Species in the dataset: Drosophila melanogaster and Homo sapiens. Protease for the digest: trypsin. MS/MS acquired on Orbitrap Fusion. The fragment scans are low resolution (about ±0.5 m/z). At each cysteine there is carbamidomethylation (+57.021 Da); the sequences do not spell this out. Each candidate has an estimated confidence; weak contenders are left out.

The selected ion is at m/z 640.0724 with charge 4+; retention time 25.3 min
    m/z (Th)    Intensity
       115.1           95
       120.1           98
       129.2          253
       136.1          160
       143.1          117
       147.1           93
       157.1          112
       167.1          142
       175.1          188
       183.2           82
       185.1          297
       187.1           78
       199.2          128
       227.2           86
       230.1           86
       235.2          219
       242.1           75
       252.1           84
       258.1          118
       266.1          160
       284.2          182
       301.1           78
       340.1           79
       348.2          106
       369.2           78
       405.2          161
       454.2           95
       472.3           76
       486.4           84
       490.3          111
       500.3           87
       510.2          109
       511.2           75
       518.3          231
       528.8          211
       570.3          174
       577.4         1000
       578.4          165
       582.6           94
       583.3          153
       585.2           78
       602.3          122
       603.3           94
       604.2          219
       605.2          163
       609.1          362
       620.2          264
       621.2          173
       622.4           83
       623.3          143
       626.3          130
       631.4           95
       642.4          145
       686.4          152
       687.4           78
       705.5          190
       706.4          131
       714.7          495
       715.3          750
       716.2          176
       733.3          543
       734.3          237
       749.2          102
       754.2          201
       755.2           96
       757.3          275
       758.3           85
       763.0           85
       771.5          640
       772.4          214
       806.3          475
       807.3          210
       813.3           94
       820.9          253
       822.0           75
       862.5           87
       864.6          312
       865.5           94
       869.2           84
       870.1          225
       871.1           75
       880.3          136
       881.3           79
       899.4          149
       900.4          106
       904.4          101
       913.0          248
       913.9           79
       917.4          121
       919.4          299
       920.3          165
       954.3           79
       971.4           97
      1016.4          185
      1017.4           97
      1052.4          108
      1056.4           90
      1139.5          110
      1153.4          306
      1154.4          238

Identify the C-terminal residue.
That is arginine (R).

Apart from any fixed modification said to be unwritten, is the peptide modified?
No, none to report.

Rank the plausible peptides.
KSPSYGIPSVIGSMPHISDNSLDR
Estimated confidence: 99%
Also possible: none found

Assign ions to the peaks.
136.1 -> Y immonium; 157.1 -> y1-H2O or b3++; 175.1 -> y1; 472.3 -> y4-H2O; 490.3 -> y4; 528.8 -> y9++; 577.4 -> y10++; 604.2 -> y5; 609.1 -> y17+++; 620.2 -> b6; 686.4 -> y12++; 714.7 -> y13++; 733.3 -> b7; 734.3 -> b7 iso1; 771.5 -> y14++; 806.3 -> y7; 807.3 -> y7 iso1; 813.3 -> b8-NH3; 820.9 -> y15++; 864.6 -> y16++; 899.4 -> b9-H2O; 913.0 -> y17++; 917.4 -> b9; 919.4 -> y8; 920.3 -> y8 iso1; 1016.4 -> b10; 1017.4 -> b10 iso1; 1056.4 -> y9; 1153.4 -> y10; 1154.4 -> y10 iso1

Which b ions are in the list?
b6, b7, b9 and b10.

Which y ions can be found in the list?
y1, y4, y5, y7, y8, y9, y10, y12, y13, y14, y15, y16 and y17.